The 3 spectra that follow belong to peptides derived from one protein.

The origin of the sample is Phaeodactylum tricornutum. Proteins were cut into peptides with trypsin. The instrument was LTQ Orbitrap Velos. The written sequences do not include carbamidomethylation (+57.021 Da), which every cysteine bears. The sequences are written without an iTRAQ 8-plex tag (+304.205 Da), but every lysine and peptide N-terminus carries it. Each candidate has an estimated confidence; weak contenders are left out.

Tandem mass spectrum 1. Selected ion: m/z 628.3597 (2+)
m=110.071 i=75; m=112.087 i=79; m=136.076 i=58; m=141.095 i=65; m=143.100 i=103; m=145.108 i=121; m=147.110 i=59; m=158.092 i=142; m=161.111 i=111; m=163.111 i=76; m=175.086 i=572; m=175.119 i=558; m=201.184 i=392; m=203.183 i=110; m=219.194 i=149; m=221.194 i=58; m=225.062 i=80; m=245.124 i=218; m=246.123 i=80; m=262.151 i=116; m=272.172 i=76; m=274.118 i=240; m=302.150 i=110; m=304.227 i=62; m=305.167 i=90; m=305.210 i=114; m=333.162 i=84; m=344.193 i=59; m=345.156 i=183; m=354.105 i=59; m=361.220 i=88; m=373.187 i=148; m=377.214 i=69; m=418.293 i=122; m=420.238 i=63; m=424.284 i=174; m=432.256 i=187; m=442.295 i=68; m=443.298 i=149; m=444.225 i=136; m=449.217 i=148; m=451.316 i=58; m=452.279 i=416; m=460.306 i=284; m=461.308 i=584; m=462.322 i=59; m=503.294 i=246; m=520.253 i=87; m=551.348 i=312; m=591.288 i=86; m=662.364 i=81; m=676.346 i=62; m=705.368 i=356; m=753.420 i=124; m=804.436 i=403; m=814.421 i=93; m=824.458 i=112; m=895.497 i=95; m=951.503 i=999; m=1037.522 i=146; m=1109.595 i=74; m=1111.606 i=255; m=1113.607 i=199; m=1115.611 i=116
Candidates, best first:
#1 FVW(+15.99)AAVSR: fairly high
Peak annotations:
m=110.071 i=75 "n/a"; m=112.087 i=79 "R-NH3 immonium"; m=136.076 i=58 "n/a"; m=141.095 i=65 "n/a"; m=143.100 i=103 "n/a"; m=145.108 i=121 "n/a"; m=147.110 i=59 "n/a"; m=158.092 i=142 "y1-NH3"; m=161.111 i=111 "n/a"; m=163.111 i=76 "n/a"; m=175.086 i=572 "n/a"; m=175.119 i=558 "y1"; m=201.184 i=392 "n/a"; m=203.183 i=110 "n/a"; m=219.194 i=149 "n/a"; m=221.194 i=58 "n/a"; m=225.062 i=80 "n/a"; m=245.124 i=218 "y2-NH3"; m=246.123 i=80 "n/a"; m=262.151 i=116 "y2"; m=272.172 i=76 "n/a"; m=274.118 i=240 "n/a"; m=302.150 i=110 "n/a"; m=304.227 i=62 "n/a"; m=305.167 i=90 "n/a"; m=305.210 i=114 "tag ion"; m=333.162 i=84 "n/a"; m=344.193 i=59 "y3-NH3"; m=345.156 i=183 "int(W(+15.99)AA)"; m=354.105 i=59 "n/a"; m=361.220 i=88 "y3"; m=373.187 i=148 "int(VW(+15.99)A)"; m=377.214 i=69 "n/a"; m=418.293 i=122 "n/a"; m=420.238 i=63 "n/a"; m=424.284 i=174 "a1"; m=432.256 i=187 "y4"; m=442.295 i=68 "n/a"; m=443.298 i=149 "n/a"; m=444.225 i=136 "int(VW(+15.99)AA)"; m=449.217 i=148 "n/a"; m=451.316 i=58 "n/a"; m=452.279 i=416 "b1"; m=460.306 i=284 "n/a"; m=461.308 i=584 "n/a"; m=462.322 i=59 "n/a"; m=503.294 i=246 "y5"; m=520.253 i=87 "n/a"; m=551.348 i=312 "b2"; m=591.288 i=86 "n/a"; m=662.364 i=81 "n/a"; m=676.346 i=62 "n/a"; m=705.368 i=356 "y6"; m=753.420 i=124 "b3"; m=804.436 i=403 "y7"; m=814.421 i=93 "n/a"; m=824.458 i=112 "b4"; m=895.497 i=95 "b5"; m=951.503 i=999 "n/a"; m=1037.522 i=146 "n/a"; m=1109.595 i=74 "n/a"; m=1111.606 i=255 "n/a"; m=1113.607 i=199 "n/a"; m=1115.611 i=116 "n/a"

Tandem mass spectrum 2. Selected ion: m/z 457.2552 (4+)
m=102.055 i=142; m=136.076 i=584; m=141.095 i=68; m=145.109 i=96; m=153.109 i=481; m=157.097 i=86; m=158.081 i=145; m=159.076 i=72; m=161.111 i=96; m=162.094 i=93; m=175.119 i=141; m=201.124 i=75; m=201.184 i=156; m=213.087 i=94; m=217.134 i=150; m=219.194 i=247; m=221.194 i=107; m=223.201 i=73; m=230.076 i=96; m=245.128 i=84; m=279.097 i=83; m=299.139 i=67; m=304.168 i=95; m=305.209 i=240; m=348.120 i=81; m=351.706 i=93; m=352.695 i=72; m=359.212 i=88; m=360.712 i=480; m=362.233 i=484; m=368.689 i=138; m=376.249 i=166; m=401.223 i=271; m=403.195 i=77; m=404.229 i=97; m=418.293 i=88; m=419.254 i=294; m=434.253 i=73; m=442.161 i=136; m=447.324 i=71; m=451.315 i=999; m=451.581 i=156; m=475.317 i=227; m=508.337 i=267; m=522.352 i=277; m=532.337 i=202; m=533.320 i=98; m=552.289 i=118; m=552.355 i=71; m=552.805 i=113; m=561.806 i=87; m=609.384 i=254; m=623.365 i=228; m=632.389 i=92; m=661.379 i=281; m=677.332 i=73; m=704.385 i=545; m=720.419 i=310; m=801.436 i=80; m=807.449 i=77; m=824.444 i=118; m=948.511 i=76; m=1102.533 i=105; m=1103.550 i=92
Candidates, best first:
#1 GLGGDPFASPDGK: high
Peak annotations:
m=102.055 i=142 "n/a"; m=136.076 i=584 "n/a"; m=141.095 i=68 "n/a"; m=145.109 i=96 "n/a"; m=153.109 i=481 "n/a"; m=157.097 i=86 "n/a"; m=158.081 i=145 "n/a"; m=159.076 i=72 "n/a"; m=161.111 i=96 "n/a"; m=162.094 i=93 "n/a"; m=175.119 i=141 "n/a"; m=201.124 i=75 "n/a"; m=201.184 i=156 "n/a"; m=213.087 i=94 "n/a"; m=217.134 i=150 "n/a"; m=219.194 i=247 "n/a"; m=221.194 i=107 "n/a"; m=223.201 i=73 "n/a"; m=230.076 i=96 "int(GGD)"; m=245.128 i=84 "n/a"; m=279.097 i=83 "n/a"; m=299.139 i=67 "n/a"; m=304.168 i=95 "n/a"; m=305.209 i=240 "tag ion"; m=348.120 i=81 "n/a"; m=351.706 i=93 "y4-H2O++"; m=352.695 i=72 "n/a"; m=359.212 i=88 "n/a"; m=360.712 i=480 "y4++"; m=362.233 i=484 "b1"; m=368.689 i=138 "n/a"; m=376.249 i=166 "n/a"; m=401.223 i=271 "n/a"; m=403.195 i=77 "int(PFAS)"; m=404.229 i=97 "y5++"; m=418.293 i=88 "n/a"; m=419.254 i=294 "n/a"; m=434.253 i=73 "n/a"; m=442.161 i=136 "n/a"; m=447.324 i=71 "a2"; m=451.315 i=999 "y1"; m=451.581 i=156 "n/a"; m=475.317 i=227 "b2"; m=508.337 i=267 "y2"; m=522.352 i=277 "n/a"; m=532.337 i=202 "b3"; m=533.320 i=98 "n/a"; m=552.289 i=118 "n/a"; m=552.355 i=71 "n/a"; m=552.805 i=113 "y8-H2O++"; m=561.806 i=87 "y8++"; m=609.384 i=254 "n/a"; m=623.365 i=228 "y3"; m=632.389 i=92 "n/a"; m=661.379 i=281 "n/a"; m=677.332 i=73 "n/a"; m=704.385 i=545 "b5"; m=720.419 i=310 "y4"; m=801.436 i=80 "b6"; m=807.449 i=77 "y5"; m=824.444 i=118 "n/a"; m=948.511 i=76 "b7"; m=1102.533 i=105 "n/a"; m=1103.550 i=92 "n/a"

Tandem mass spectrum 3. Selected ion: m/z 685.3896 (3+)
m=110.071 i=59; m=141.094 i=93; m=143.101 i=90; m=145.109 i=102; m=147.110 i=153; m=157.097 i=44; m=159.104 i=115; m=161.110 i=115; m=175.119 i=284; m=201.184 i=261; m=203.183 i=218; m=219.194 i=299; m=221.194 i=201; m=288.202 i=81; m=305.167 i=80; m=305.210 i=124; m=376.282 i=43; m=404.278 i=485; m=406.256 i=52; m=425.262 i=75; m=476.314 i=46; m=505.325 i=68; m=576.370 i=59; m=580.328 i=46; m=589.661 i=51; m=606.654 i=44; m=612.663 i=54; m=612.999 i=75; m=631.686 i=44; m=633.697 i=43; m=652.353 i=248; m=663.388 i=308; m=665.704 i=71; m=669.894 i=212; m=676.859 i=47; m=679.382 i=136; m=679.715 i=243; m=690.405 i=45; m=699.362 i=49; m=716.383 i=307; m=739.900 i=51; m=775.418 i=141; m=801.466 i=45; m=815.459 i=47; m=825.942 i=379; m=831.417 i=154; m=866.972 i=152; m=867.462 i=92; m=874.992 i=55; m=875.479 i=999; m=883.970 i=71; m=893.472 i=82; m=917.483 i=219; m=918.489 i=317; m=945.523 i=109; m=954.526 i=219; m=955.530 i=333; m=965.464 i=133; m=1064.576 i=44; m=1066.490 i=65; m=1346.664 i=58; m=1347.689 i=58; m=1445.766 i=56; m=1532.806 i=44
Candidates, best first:
#1 VTANTKDQYHLR: high
Peak annotations:
m=110.071 i=59 "H immonium"; m=141.094 i=93 "n/a"; m=143.101 i=90 "n/a"; m=145.109 i=102 "n/a"; m=147.110 i=153 "n/a"; m=157.097 i=44 "n/a"; m=159.104 i=115 "n/a"; m=161.110 i=115 "n/a"; m=175.119 i=284 "y1"; m=201.184 i=261 "n/a"; m=203.183 i=218 "n/a"; m=219.194 i=299 "n/a"; m=221.194 i=201 "n/a"; m=288.202 i=81 "y2"; m=305.167 i=80 "n/a"; m=305.210 i=124 "tag ion"; m=376.282 i=43 "a1"; m=404.278 i=485 "b1"; m=406.256 i=52 "n/a"; m=425.262 i=75 "y3"; m=476.314 i=46 "n/a"; m=505.325 i=68 "b2"; m=576.370 i=59 "b3"; m=580.328 i=46 "n/a"; m=589.661 i=51 "n/a"; m=606.654 i=44 "n/a"; m=612.663 i=54 "n/a"; m=612.999 i=75 "n/a"; m=631.686 i=44 "n/a"; m=633.697 i=43 "n/a"; m=652.353 i=248 "n/a"; m=663.388 i=308 "n/a"; m=665.704 i=71 "n/a"; m=669.894 i=212 "b7++"; m=676.859 i=47 "n/a"; m=679.382 i=136 "parent-H2O+++"; m=679.715 i=243 "parent-NH3+++"; m=690.405 i=45 "b4"; m=699.362 i=49 "y5-NH3"; m=716.383 i=307 "y5"; m=739.900 i=51 "y9++"; m=775.418 i=141 "y10++"; m=801.466 i=45 "n/a"; m=815.459 i=47 "b9++"; m=825.942 i=379 "y11++"; m=831.417 i=154 "y6"; m=866.972 i=152 "n/a"; m=867.462 i=92 "n/a"; m=874.992 i=55 "b10-H2O++"; m=875.479 i=999 "b10-NH3++"; m=883.970 i=71 "b10++"; m=893.472 i=82 "n/a"; m=917.483 i=219 "n/a"; m=918.489 i=317 "n/a"; m=945.523 i=109 "n/a"; m=954.526 i=219 "n/a"; m=955.530 i=333 "n/a"; m=965.464 i=133 "n/a"; m=1064.576 i=44 "n/a"; m=1066.490 i=65 "n/a"; m=1346.664 i=58 "n/a"; m=1347.689 i=58 "n/a"; m=1445.766 i=56 "n/a"; m=1532.806 i=44 "y10-NH3"

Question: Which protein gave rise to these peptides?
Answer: Iron starvation induced protein (ISIP1, B7GA90).

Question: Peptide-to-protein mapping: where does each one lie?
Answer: VTANTKDQYHLR (18-29), FVWAAVSR (94-101), GLGGDPFASPDGK (315-327).

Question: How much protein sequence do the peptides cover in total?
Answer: Sequence coverage: 33/569 residues, 6%.